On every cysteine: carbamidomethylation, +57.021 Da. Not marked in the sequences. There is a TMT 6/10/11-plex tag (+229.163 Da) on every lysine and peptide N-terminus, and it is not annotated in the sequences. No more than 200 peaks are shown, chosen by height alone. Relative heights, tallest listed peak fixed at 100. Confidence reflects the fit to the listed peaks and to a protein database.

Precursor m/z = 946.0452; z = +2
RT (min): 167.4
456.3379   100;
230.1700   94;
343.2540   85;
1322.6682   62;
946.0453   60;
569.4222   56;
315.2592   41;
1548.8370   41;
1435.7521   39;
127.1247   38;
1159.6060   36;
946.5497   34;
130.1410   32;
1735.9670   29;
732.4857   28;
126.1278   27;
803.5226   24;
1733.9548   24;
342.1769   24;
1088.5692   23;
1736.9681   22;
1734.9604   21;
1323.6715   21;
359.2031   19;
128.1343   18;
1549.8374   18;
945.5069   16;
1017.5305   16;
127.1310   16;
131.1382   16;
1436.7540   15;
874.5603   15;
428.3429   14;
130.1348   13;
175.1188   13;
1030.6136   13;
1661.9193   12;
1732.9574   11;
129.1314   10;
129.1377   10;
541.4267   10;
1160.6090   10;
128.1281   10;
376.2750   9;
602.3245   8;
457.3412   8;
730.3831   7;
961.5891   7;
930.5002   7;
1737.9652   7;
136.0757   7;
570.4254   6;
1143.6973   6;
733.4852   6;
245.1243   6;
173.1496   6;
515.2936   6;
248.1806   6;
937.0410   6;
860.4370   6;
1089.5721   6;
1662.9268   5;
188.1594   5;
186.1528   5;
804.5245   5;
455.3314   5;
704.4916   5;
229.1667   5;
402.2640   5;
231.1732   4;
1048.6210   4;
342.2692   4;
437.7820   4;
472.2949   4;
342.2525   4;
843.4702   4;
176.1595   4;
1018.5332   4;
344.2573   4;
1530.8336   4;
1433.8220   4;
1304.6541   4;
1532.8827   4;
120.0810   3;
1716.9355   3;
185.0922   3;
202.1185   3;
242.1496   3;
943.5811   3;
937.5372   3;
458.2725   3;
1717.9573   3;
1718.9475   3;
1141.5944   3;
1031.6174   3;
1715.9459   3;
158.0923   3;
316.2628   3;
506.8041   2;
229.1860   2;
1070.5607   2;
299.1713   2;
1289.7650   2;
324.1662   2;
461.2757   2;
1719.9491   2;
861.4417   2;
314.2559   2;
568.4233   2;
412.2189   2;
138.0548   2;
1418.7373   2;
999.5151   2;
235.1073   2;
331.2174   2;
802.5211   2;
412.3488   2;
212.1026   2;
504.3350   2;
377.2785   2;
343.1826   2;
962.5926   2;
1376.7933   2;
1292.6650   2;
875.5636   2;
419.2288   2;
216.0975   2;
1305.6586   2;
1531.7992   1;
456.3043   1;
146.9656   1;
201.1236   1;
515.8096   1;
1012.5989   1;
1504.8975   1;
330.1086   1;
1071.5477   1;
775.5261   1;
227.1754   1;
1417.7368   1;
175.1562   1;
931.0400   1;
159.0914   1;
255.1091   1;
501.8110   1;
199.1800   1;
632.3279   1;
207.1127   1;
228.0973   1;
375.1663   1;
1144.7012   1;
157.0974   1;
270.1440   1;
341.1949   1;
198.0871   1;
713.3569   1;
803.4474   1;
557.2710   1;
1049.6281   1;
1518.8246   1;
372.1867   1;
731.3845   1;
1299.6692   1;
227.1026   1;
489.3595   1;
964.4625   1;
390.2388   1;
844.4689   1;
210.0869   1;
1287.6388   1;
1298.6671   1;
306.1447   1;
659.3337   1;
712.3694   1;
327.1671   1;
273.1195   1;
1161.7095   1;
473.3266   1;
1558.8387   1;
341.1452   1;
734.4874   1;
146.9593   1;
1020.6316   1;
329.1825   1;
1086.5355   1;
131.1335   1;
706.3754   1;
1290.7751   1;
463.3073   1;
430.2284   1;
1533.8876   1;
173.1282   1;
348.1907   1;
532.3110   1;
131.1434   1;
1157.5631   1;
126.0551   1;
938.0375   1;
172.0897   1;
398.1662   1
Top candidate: LLIYAASSLQSGVPSR
P(correct): 0.99
Modified residues: only the fixed ones | Calculated mass: 1890.0778 Da | Mass error: -1.0 ppm | Explained intensity: 81% | Bond coverage: 14 of 15
Peak identities:
175.1188  y1 +R
359.2031  y3 +PS
458.2725  y4 +V
515.2936  y5 +G
602.3245  y6 +S
730.3831  y7 +Q
843.4702  y8 +L
930.5002  y9 +S
1017.5305  y10 +S
1088.5692  y11 +A
1159.6060  y12 +A
1322.6682  y13 +Y
1435.7521  y14 +I
1548.8370  y15 +L
343.2540  b1 +L
456.3379  b2 +L
569.4222  b3 +I
732.4857  b4 +Y
803.5226  b5 +A
874.5603  b6 +A
961.5891  b7 +S
1048.6210  b8 +S
1161.7095  b9 +L
1289.7650  b10 +Q
1376.7933  b11 +S
1433.8220  b12 +G
1532.8827  b13 +V
158.0923  y1-NH3
245.1243  y2-NH3
341.1949  y3-H2O
342.1769  y3-NH3
712.3694  y7-H2O
713.3569  y7-NH3
999.5151  y10-H2O
1070.5607  y11-H2O
1071.5477  y11-NH3
1141.5944  y12-H2O
1304.6541  y13-H2O
1417.7368  y14-H2O
1418.7373  y14-NH3
1530.8336  y15-H2O
1531.7992  y15-NH3
943.5811  b7-H2O
1030.6136  b8-H2O
1143.6973  b9-H2O
315.2592  a1
428.3429  a2
541.4267  a3
704.4916  a4
775.5261  a5
1020.6316  a8
1504.8975  a13
937.0410  prec-H2O^2
946.0453  prec^2
157.0974  GV internal
173.1282  SL-CO internal
185.0922  PS internal
198.0871  QS-H2O internal
199.1800  LI-CO internal
201.1236  SL internal
207.1127  YA-CO internal
216.0975  QS internal
227.1754  LI internal
235.1073  YA internal
242.1496  LQ internal
255.1091  QSG-H2O internal
273.1195  QSG internal
306.1447  YAA internal
329.1825  SLQ internal
348.1907  IYA internal
372.1867  QSGV internal
390.2388  LIY internal
419.2288  IYAA internal
461.2757  LIYA internal
136.0757  Imm-Y
230.1700  tag ion
126.1278  tag reporter
127.1247  tag reporter
127.1310  tag reporter
128.1281  tag reporter
128.1343  tag reporter
129.1314  tag reporter
129.1377  tag reporter
130.1348  tag reporter
130.1410  tag reporter
131.1335  tag reporter
131.1382  tag reporter
131.1434  tag reporter
231.1732  tag ion 13C
316.2628  a1 13C
343.1826  y3-NH3 13C
344.2573  b1 13C
457.3412  b2 13C
570.4254  b3 13C
731.3845  y7 13C
733.4852  b4 13C
734.4874  b4 13C2
804.5245  b5 13C
844.4689  y8 13C
875.5636  b6 13C
937.5372  prec-H2O^2 13C
938.0375  prec-H2O^2 13C2
946.5497  prec^2 13C
962.5926  b7 13C
1018.5332  y10 13C
1031.6174  b8-H2O 13C
1049.6281  b8 13C
1089.5721  y11 13C
1144.7012  b9-H2O 13C
1160.6090  y12 13C
1290.7751  b10 13C
1305.6586  y13-H2O 13C
1323.6715  y13 13C
1436.7540  y14 13C
1533.8876  b13 13C
1549.8374  y15 13C

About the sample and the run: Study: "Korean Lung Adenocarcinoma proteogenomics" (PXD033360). The sample analysed here came from Homo sapiens. Experimental condition: material: lung tissue; clinical group: never-smoker lung adenocarcinoma without EGFR or ALK alteration; extract: tryptic peptides, high-pH reversed-phase fraction, global proteome; fraction: 16. Digestion of the proteins employed trypsin. The instrument in this experiment was Q Exactive; ions were fragmented by HCD.